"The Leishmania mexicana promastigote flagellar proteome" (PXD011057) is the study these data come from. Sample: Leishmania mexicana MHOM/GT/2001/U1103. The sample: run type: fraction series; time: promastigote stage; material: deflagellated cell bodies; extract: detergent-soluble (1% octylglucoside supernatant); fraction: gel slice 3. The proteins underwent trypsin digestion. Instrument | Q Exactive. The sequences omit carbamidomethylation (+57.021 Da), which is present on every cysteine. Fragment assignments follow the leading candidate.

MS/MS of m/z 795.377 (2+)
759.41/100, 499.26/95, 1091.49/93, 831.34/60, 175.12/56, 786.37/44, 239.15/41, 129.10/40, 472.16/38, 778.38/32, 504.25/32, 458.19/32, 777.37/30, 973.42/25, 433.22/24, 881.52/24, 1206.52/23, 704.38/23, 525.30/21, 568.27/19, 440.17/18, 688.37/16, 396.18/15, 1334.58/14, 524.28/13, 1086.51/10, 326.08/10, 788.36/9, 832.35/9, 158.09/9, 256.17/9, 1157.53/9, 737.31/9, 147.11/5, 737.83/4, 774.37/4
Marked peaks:
y1	175.12
y5	433.22
y6	504.25
y8	688.37
y9	759.41
y12	1091.49
y13	1206.52
y14	1334.58
b2	256.17
b4	499.26
b7	831.34
b9	973.42
b10	1086.51
y1-NH3	158.09
b2-NH3	239.15
precursor-H2O^2+	786.37
Proposed peptide: VRQDGCDAAIASGGGR (0.99)
PTMs: only the fixed ones
Theoretical neutral mass: 1588.7376 Da
Backbone bonds with an ion: 9 of 15
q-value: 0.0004
Precursor neutral mass: 1588.739 Da